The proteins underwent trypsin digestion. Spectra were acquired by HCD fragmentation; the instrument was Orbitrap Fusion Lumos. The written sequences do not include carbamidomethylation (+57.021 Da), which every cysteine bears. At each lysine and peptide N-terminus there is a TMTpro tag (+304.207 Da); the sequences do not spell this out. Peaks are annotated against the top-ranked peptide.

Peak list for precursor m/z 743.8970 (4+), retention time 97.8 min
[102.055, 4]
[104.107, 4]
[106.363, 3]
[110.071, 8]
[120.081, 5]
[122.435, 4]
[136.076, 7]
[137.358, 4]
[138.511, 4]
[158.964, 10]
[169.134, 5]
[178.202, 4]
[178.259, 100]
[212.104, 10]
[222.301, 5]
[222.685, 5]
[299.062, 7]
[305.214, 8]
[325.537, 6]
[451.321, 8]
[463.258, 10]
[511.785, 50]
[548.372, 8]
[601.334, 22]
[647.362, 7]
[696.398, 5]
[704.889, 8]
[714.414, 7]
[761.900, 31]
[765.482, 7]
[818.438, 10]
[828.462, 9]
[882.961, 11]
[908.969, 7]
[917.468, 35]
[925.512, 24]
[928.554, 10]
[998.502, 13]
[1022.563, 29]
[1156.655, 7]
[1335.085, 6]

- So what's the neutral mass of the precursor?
  Neutral mass = 4 × (m/z − 1.00728) = 2971.559 Da.

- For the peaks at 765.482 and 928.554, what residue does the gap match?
  Here the gap is 163.072, a match for tyrosine (Y) with its residue mass of 163.063.

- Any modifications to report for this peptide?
  Modifications to report: none.

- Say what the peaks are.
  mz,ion
601.33,y5
714.41,y6
828.46,y7
925.51,y8
463.26,y8^2
1022.56,y9
511.79,y9^2
908.97,y16^2
765.48,b4
928.55,b5
1156.66,b7
647.36,b8^2
761.90,b10^2
818.44,b11^2
882.96,b12^2
696.40,y6-H2O
917.47,b13-H2O^2
212.10,int. PN
102.06,immonium E
110.07,immonium H
120.08,immonium F
136.08,immonium Y
305.21,whole tag

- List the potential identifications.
  LSFLYLDHNDLESVPPNLPESLR
Match confidence: 99%